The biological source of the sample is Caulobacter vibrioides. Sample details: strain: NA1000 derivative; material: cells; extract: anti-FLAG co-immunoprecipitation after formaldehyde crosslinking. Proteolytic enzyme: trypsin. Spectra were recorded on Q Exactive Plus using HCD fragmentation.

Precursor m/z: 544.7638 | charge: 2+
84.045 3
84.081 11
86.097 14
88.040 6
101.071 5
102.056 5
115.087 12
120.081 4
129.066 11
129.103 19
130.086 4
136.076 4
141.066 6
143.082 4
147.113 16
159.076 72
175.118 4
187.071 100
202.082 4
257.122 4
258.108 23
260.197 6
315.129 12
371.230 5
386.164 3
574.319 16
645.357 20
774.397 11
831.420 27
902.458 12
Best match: DAAGEAGQELK
Confidence: 99%
Competing matches: n/a
Chemical formula: C44H73N13O19 | Monoisotopic mass: 1087.5146 Da | Bond coverage: 7 of 10 | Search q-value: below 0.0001 | Protein match: Conserved cell surface protein (CCNA_00282, A0A0H3C471) | Observed mass: 1087.513 Da
Explained peaks:
- imm E-18, 84.045
- imm K-17, 84.081
- imm L/I, 86.097
- a(1), 88.040
- imm Q, 101.071
- imm E, 102.056
- int. AA-28, 115.087
- int. AG, 129.066
- y(1)-18, 129.103
- y(1)-17, 130.086
- int. AA, 143.082
- y(1), 147.113
- a(2), 159.076
- b(2), 187.071
- int. AGQ, 257.122
- b(3), 258.108
- y(2), 260.197
- b(4), 315.129
- y(3)-18, 371.230
- int. EAGQ, 386.164
- y(5), 574.319
- y(6), 645.357
- y(7), 774.397
- y(8), 831.420
- y(9), 902.458